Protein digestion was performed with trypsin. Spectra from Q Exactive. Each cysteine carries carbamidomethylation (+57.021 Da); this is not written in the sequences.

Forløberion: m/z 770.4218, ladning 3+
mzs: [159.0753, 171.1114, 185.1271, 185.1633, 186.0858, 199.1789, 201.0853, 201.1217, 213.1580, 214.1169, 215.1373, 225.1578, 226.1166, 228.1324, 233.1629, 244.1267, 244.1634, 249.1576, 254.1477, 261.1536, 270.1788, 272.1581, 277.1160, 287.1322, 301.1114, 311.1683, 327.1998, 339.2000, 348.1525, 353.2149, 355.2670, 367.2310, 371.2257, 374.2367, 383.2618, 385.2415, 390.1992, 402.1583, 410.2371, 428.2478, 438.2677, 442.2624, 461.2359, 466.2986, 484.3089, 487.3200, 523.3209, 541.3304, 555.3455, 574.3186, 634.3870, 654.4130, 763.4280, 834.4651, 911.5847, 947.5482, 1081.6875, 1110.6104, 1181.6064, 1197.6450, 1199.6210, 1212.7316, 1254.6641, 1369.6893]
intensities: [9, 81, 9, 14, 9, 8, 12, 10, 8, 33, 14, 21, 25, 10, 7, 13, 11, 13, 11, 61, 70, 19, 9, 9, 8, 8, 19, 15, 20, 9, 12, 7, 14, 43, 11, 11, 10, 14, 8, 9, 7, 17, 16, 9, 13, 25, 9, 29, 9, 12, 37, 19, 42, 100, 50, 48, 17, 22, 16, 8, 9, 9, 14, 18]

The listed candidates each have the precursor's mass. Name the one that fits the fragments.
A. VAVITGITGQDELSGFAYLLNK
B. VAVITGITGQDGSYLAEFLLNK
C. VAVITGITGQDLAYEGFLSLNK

B, peptide VAVITGITGQDGSYLAEFLLNK. How many b and y ions does each candidate match? 12 for A, 19 for B and 10 for C.

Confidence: 90%
Identified fragments:
159.0753  TG internal
171.1114  b_2
185.1271  LA internal
185.1633  VI-CO internal
186.0858  GQ internal
201.0853  AE internal
213.1580  VI internal
215.1373  IT internal
228.1324  LN internal
244.1267  y_2-NH3
244.1634  y_4^2+
254.1477  ITG-H2O internal
261.1536  y_2
270.1788  b_3
272.1581  ITG internal
277.1160  EF internal
287.1322  TGQ internal
301.1114  GQD internal
348.1525  AEF internal
355.2670  a_4
371.2257  VITG internal
374.2367  y_3
383.2618  b_4
385.2415  AVIT internal
390.1992  EFL internal
402.1583  TGQD internal
461.2359  LAEF internal
466.2986  b_5-H2O
484.3089  b_5
487.3200  y_4
523.3209  b_6-H2O
541.3304  b_6
634.3870  y_5
654.4130  b_7
763.4280  y_6
834.4651  y_7
947.5482  y_8
1110.6104  y_9
1181.6064  b_13-H2O
1197.6450  y_10
1199.6210  b_13
1254.6641  y_11
1369.6893  y_12